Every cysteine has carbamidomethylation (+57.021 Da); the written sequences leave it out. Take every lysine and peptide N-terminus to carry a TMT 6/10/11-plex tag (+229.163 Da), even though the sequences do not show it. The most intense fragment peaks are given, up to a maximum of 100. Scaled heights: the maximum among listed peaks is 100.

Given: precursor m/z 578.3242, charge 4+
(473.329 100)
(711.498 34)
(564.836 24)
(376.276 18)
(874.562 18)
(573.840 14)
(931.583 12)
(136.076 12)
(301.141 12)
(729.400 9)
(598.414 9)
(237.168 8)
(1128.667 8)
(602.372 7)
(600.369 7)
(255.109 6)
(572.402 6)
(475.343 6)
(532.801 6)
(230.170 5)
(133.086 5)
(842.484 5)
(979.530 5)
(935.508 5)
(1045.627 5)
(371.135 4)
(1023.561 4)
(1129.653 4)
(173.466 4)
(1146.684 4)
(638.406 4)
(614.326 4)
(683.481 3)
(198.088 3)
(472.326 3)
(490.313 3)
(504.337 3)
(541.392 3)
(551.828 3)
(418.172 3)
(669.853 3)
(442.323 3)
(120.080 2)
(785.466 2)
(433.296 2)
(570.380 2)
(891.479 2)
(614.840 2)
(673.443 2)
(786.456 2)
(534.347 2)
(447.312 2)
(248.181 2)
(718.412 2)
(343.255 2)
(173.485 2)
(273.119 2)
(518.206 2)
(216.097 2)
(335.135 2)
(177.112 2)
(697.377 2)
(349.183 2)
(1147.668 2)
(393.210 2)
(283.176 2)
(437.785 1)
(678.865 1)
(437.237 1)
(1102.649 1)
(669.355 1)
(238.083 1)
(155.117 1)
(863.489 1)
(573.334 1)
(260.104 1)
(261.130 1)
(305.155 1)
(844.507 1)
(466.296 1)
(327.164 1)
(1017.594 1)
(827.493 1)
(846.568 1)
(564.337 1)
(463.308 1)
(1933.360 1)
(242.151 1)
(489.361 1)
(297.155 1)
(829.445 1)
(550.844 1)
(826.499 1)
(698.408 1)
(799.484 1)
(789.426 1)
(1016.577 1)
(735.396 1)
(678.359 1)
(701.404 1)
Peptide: ELQELIQYPVEHEPK
Certainty: 45%
Alternatives: ELQELIQYPVEHPEK 30%
Neutral mass: 2309.268 Da
Annotated peaks (best match): y1 (376.276); y2 (473.329); y2++ (237.168); y3 (602.372); y7++ (532.801); y9++ (678.359); b4 (729.400); b5 (842.484); y9-H2O++ (669.355); y9-NH3++ (669.853); a4 (701.404); Imm-Y (136.076); intact tag (230.170); y9++ 13C (678.865)

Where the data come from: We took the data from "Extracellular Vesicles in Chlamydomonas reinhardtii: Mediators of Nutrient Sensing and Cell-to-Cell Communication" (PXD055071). Source organism: Chlamydomonas reinhardtii. The peptides result from digestion with trypsin. Spectra from Orbitrap Fusion, fragmentation method HCD.